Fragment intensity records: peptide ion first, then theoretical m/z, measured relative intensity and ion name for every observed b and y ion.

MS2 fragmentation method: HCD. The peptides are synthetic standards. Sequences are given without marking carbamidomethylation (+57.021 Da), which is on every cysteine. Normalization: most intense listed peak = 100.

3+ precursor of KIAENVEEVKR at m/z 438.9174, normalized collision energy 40
175.119 100 y1
201.645 7 y3++
242.186 4 b2
303.214 29 y2
313.223 3 b3
330.687 3 y5++
380.222 3 y6++
402.282 40 y3
437.243 4 y7++
442.266 10 b4
501.764 1 y8++
531.325 69 y4
537.283 4 y9++
556.309 17 b5
593.825 3 y10++
655.377 4 b6
660.367 87 y5
759.436 14 y6
873.479 17 y7
1002.521 6 y8
1073.559 6 y9

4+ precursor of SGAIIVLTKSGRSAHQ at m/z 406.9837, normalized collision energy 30
145.061 56 b2
147.076 46 y1
216.098 24 b3
284.135 10 y2
329.182 13 b4
355.172 2 y3
362.200 7 y10+++
371.683 6 y7++
395.223 14 y11+++
432.918 15 y12+++
435.731 25 y8++
442.204 3 y4
442.266 7 b5
470.612 7 y13+++
486.254 65 y9++
494.291 2 y14+++
542.797 100 y10++
592.331 98 y11++
648.873 55 y12++
655.327 12 y6
705.415 5 y13++
742.359 40 y7
870.454 14 y8
971.502 17 y9
1084.586 8 y10

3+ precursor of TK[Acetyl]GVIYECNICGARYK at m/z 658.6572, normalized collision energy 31
147.113 3 y1
272.160 34 b2
310.176 5 y2
329.182 21 b3
377.687 4 y6++
417.224 4 b7++
428.250 15 b4
434.229 4 y7++
466.277 6 y3
491.250 2 y8++
537.314 4 y4
541.334 11 b5
571.266 10 y9++
594.336 28 y5
635.787 11 y10++
704.398 7 b6
717.319 48 y11++
754.366 70 y6
773.861 52 y12++
823.395 13 y13++
833.440 5 b7
851.906 100 y14++
867.451 15 y7
936.958 7 y15++
981.493 16 y8
993.471 1 b8
1107.514 4 b9
1141.524 22 y9
1270.567 21 y10
1433.630 19 y11
1546.714 2 y12

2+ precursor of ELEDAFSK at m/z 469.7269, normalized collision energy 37
147.113 28 y1
234.145 100 y2
243.134 6 b2
381.213 40 y3
452.250 33 y4
567.277 32 y5
696.320 27 y6
809.404 2 y7

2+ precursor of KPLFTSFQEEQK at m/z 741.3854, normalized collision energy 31
147.113 36 y1
226.155 48 b2
275.171 37 y2
339.239 38 b3
404.214 18 y3
475.261 4 b8++
486.307 35 b4
533.257 29 y4
539.782 4 b9++
572.269 2 y9++
587.355 15 b5
604.303 4 b10++
661.315 19 y5
668.333 12 b11++
674.387 13 b6
677.338 34 y11++
808.384 25 y6
821.456 22 b7
895.416 50 y7
949.514 19 b8
996.463 76 y8
1078.557 26 b9
1143.532 100 y9
1207.599 41 b10
1256.616 54 y10
1335.658 16 b11
1353.668 75 y11

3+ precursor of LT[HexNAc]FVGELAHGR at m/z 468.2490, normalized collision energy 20
175.119 1 y1
232.140 10 y2
369.199 15 y3
370.196 11 y7++
419.730 11 y8++
440.236 17 y4
493.264 100 y9++
553.320 10 y5
682.363 9 y6
739.385 67 y7
838.453 23 y8
985.521 19 y9

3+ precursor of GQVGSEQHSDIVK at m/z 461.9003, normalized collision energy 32
147.113 54 y1
186.087 100 b2
246.181 20 y2
285.156 6 b3
349.695 4 y6++
359.265 14 y3
413.725 4 y7++
474.292 8 y4
478.246 5 y8++
521.762 22 y9++
550.273 74 y10++
561.324 27 y5
599.807 33 y11++
698.383 32 y6
826.442 9 y7
1042.516 3 y9
1099.538 6 y10

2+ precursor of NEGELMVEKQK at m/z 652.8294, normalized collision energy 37
147.113 20 y1
244.093 100 b2
275.171 31 y2
301.114 29 b3
381.713 4 y6++
403.266 51 y3
430.157 23 b4
438.255 6 y7++
531.287 6 y9++
532.309 46 y4
543.241 4 b5
595.808 5 y10++
631.377 54 y5
674.281 2 b6
762.418 63 y6
875.502 40 y7
1004.544 9 y8
1061.566 46 y9
1158.546 3 b10

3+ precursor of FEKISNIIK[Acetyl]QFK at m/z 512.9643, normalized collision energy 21
147.113 4 y1
277.118 6 b2
294.181 4 y2
296.676 6 y4++
353.218 24 y5++
360.190 7 b6++
405.213 3 b3
409.760 10 y6++
416.732 30 b7++
422.240 9 y3
466.782 1 y7++
473.274 11 b8++
518.297 2 b4
558.327 3 b9++
592.345 100 y4
605.329 2 b5
622.356 3 b10++
630.887 20 y10++
695.409 13 y11++
695.890 6 b11++
705.429 74 y5
719.372 36 b6
818.513 5 y6
832.456 47 b7
945.540 3 b8